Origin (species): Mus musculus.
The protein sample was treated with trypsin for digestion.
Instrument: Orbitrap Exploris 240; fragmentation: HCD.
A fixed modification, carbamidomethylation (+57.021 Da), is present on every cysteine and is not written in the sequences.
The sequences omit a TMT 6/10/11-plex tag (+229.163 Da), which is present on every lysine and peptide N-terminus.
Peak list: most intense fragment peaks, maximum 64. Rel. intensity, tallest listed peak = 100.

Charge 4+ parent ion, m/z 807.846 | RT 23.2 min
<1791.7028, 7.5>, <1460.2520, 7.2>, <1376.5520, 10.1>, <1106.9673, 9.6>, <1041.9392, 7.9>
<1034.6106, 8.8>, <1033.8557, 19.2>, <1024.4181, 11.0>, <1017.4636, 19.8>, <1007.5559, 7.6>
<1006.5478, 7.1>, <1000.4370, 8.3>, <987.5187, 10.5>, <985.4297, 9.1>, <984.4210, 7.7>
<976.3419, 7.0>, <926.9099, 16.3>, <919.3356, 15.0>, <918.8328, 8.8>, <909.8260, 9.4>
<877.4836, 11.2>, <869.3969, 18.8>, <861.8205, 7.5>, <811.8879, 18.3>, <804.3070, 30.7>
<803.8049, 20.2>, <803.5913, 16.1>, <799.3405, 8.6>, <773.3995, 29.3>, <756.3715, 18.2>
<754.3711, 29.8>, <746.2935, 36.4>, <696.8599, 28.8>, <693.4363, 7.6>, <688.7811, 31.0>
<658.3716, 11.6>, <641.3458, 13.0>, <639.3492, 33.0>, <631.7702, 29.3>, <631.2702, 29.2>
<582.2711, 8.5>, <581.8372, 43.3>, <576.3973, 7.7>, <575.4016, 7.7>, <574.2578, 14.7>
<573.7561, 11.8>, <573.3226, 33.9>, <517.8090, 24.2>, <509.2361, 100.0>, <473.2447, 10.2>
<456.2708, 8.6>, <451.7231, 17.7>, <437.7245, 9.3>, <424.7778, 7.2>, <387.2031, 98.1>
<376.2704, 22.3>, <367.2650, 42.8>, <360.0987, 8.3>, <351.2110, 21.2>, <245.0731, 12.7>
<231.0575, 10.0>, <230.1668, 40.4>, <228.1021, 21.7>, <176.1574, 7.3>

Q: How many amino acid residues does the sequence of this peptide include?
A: Its length is 22 residues.

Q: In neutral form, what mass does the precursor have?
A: 3227.355 Da [(m/z − 1.00728) × 4].

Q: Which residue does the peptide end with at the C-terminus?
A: It is lysine (K).

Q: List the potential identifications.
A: RSANDEDEDDDDDDDDQGEDKK (99%)

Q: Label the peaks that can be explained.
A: cleaved tag at 230.1668, internal DD at 231.0575, internal DE at 245.0731, internal DED at 360.0987, y2(2+) at 367.2650, y1 at 376.2704, b5(2+) at 387.2031, y3(2+) at 424.7778, b6(2+) at 451.7231, b2-NH3 at 456.2708, b7(2+) at 509.2361, y5(2+) at 517.8090, y6-NH3(2+) at 573.3226, b8(2+) at 573.7561, b8(2+) 13C at 574.2578, y6(2+) at 581.8372, b9(2+) at 631.2702, b9(2+) 13C at 631.7702, y7(2+) at 639.3492, b4-NH3 at 641.3458, b4 at 658.3716, b10(2+) at 688.7811, y8(2+) at 696.8599, b11(2+) at 746.2935, y9(2+) at 754.3711, b5-NH3 at 756.3715, b5 at 773.3995, precursor-NH3(4+) at 803.5913, b12(2+) at 803.8049, b12(2+) 13C at 804.3070, y10(2+) at 811.8879, y11(2+) at 869.3969, b14-H2O(2+) at 909.8260, b14(2+) at 918.8328, b14(2+) 13C at 919.3356, y12(2+) at 926.9099, b15(2+) at 976.3419, y13(2+) at 984.4210, b7-NH3 at 1000.4370, b7 at 1017.4636, b16(2+) at 1033.8557, y5 at 1034.6106, y14(2+) at 1041.9392, b10 at 1376.5520

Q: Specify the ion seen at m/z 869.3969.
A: At m/z 869.3969: y11(2+), corresponding to the last 11 residues (DDDDDQGEDKK), charge 2+.

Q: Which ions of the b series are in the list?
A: b4, b5, b6, b7, b8, b9, b10, b11, b12, b14, b15 and b16.

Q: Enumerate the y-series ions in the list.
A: y1, y2, y3, y5, y6, y7, y8, y9, y10, y11, y12, y13 and y14.

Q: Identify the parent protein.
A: Family with sequence similarity 171, member A1 (Fam171a1, A2ATK9), residues 854 to 875.